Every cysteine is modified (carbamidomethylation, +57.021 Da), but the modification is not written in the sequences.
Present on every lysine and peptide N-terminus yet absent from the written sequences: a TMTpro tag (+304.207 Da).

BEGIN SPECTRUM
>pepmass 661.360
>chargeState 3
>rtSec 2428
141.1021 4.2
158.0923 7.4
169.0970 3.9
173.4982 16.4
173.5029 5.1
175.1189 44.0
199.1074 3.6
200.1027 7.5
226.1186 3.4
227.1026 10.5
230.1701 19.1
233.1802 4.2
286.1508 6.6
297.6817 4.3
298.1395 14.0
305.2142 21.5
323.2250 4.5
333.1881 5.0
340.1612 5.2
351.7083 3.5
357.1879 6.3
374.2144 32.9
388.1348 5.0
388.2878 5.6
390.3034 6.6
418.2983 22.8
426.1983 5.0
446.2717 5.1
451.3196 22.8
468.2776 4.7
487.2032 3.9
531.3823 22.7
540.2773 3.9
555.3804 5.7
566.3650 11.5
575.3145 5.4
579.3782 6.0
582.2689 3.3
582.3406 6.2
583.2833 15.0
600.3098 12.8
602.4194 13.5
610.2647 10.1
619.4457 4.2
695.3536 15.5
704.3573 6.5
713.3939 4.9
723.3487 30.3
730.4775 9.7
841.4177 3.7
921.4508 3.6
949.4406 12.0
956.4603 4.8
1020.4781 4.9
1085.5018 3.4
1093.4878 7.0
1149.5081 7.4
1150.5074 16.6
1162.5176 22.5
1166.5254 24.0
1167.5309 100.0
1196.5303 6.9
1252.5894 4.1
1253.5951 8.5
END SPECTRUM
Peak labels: 175.12 [y1+], 418.30 [b1+], 531.38 [b2+], 305.21 [whole tag], 298.14 [internal-PAE], 602.42 [b3+], 730.48 [b4+], 158.09 [y1-NH3+], 390.30 [a1+], 704.36 [y6+], 575.31 [y5+], 446.27 [y4+], 333.19 [y3+], 426.20 [internal-QPAE], 1252.59 [y11+], 841.42 [y7+]
Putative IDs:
1) LLAQPAENHEELSAR, 99%
Calculated mass: 1981.0553 Da
Matched intensity: 27%
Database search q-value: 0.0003
Observed mass: 1981.058 Da
Stretches of unproven order: P5-N8, S13-A14

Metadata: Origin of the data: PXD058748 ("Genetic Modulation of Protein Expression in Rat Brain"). The sample was taken from Rattus norvegicus. The sample: material: whole brain. Cleaved with trypsin. For these measurements the instrument was Orbitrap Fusion and fragmentation was done by HCD.